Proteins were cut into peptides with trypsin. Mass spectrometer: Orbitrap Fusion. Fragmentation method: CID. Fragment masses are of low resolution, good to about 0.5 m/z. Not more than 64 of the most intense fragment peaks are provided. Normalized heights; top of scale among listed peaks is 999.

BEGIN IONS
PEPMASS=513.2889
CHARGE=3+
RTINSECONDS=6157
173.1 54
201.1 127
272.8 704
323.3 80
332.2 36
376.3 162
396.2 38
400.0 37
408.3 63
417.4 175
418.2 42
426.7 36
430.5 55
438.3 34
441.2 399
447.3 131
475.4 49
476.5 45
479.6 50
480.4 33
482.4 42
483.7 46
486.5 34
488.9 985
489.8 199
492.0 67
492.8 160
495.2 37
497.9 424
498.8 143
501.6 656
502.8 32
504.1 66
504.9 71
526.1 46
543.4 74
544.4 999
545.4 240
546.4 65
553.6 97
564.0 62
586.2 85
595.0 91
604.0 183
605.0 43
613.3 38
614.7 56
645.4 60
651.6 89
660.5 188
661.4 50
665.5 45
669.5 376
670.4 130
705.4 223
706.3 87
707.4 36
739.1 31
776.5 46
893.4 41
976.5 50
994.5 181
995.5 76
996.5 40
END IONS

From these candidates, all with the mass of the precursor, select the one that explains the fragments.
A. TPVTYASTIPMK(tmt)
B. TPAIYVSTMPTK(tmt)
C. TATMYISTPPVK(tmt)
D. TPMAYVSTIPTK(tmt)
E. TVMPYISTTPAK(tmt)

Answer: E

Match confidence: 98%
Peak identities:
- 173.1: a2
- 201.1: b2
- 272.8: y3²⁺
- 323.3: y4²⁺
- 332.2: b3
- 376.3: y1
- 417.4: y6²⁺
- 447.3: y2
- 488.9: b9-H2O²⁺
- 497.9: b9²⁺
- 544.4: y3
- 545.4: y3 13C
- 595.0: y9-H2O²⁺
- 604.0: y9²⁺
- 645.4: y4
- 660.5: y10-H2O²⁺
- 669.5: y10²⁺
- 705.4: b6
- 706.3: b6 13C
- 893.4: b8
- 976.5: b9-H2O
- 994.5: b9
- 995.5: b9 13C